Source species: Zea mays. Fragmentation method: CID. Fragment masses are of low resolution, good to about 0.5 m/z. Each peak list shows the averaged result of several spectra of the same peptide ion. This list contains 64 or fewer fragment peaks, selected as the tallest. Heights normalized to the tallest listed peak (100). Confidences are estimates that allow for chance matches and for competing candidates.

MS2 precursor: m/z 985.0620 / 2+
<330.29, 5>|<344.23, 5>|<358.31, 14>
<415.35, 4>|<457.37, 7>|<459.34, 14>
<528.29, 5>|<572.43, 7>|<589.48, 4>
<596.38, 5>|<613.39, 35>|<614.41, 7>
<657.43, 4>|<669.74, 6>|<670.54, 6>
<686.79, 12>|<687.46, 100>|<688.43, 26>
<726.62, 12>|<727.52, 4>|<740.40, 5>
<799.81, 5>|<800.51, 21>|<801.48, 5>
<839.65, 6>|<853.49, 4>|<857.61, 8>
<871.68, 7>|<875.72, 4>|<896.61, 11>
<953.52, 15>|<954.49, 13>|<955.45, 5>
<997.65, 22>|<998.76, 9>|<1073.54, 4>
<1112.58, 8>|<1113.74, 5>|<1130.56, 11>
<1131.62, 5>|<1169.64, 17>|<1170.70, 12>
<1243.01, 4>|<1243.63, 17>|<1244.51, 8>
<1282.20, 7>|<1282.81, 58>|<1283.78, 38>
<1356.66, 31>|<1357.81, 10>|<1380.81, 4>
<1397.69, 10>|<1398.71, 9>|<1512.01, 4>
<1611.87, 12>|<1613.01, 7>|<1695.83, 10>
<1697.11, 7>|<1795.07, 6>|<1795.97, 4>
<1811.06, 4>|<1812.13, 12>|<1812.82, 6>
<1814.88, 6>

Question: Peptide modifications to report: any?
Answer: Yes, specifically a TMT 6/10/11-plex tag on the N-terminus.

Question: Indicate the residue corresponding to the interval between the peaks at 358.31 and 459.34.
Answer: The residue matching the gap of 101.03 is threonine (T), residue mass 101.05.

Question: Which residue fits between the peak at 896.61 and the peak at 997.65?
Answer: The match is threonine (T): gap 101.04, residue mass 101.05.

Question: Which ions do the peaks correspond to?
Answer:
m/z 613.39: y5
m/z 726.62: y6 +L
m/z 896.61: y8 +GL
m/z 997.65: y9 +T
m/z 1169.64: y11 +GD
m/z 1282.81: y12 +L
m/z 1397.69: y13 +D
m/z 1611.87: y15 +TL
m/z 358.31: b1 +(tmt)-Q
m/z 459.34: b2 +T
m/z 572.43: b3 +L
m/z 687.46: b4 +D
m/z 800.51: b5 +L
m/z 857.61: b6 +G
m/z 1073.54: b8 +DT
m/z 1130.56: b9 +G
m/z 1243.63: b10 +L
m/z 1356.66: b11 +L
m/z 1695.83: b14 +PLE
m/z 1795.07: b15 +V
m/z 596.38: y5-NH3
m/z 1380.81: y13-NH3
m/z 330.29: a1
m/z 614.41: y5 M+1
m/z 688.43: b4 M+1
m/z 727.52: y6 M+1
m/z 801.48: b5 M+1
m/z 998.76: y9 M+1
m/z 1131.62: b9 M+1
m/z 1170.70: y11 M+1
m/z 1244.51: b10 M+1
m/z 1283.78: y12 M+1
m/z 1357.81: b11 M+1
m/z 1398.71: y13 M+1
m/z 1613.01: y15 M+1
m/z 1795.97: b15 M+1

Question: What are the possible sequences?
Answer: (tmt)-QTLDLGDTGLLPLEVR, 99%

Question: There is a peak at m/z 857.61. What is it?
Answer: m/z 857.61 is due to b6, that is, the first 6 residues (QTLDLG), charge 1+.

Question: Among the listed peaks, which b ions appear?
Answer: b1, b2, b3, b4, b5, b6, b8, b9, b10, b11, b14 and b15.